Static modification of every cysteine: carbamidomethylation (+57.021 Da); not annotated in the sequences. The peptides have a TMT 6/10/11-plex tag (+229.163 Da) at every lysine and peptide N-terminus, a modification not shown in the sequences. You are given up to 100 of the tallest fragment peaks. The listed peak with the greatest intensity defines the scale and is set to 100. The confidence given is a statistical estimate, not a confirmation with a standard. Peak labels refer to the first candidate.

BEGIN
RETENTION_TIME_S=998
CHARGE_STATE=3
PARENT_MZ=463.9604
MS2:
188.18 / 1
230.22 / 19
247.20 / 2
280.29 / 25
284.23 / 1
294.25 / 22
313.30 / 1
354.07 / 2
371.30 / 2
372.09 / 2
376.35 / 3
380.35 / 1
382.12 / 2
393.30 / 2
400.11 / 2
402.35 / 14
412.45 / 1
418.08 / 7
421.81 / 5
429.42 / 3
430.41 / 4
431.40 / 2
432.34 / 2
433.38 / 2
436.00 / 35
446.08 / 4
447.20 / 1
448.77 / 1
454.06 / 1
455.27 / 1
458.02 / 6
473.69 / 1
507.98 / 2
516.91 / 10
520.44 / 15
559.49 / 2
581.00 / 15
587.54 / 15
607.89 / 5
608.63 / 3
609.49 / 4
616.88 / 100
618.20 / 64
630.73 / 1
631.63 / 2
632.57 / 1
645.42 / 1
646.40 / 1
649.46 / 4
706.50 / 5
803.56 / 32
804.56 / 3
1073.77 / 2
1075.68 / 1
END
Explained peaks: 376.35 is y1 | 520.44 is y3 | 649.46 is y4 | 706.50 is y5 | 803.56 is y6 | 402.35 is y6^2 | 587.54 is b1 | 294.25 is b1^2 | 371.30 is b3^2 | 436.00 is b4^2 | 458.02 is precursor-H2O^3 | 804.56 is y6 M+1
Top hit: KPGEGSK (confidence 99%)
Mods: only the fixed ones
Elemental formula: C53[13C]12H111N12[15N]3O17
Error: -0.2 ppm
Matched intensity: 34%
Bonds covered: 5 of 6
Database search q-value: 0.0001
Organism: Homo sapiens
Precursor neutral mass: 1388.859 Da

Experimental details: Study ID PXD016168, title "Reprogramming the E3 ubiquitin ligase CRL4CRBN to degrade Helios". The sample analysed here came from Homo sapiens. The sample: run type: fraction series; strain: Jurkat; material: cells; health: T-cell acute lymphoblastic leukemia cell line; time: 4 hours; tmt channels: vehicle (DMSO) x3, ALV1 1 µM, ALV2 1 µM; fraction: 21. The peptides result from digestion with trypsin. Mass spectrometer: Orbitrap Fusion Lumos. Fragmentation method: CID. MS2 resolution: low (0.5 m/z tolerance).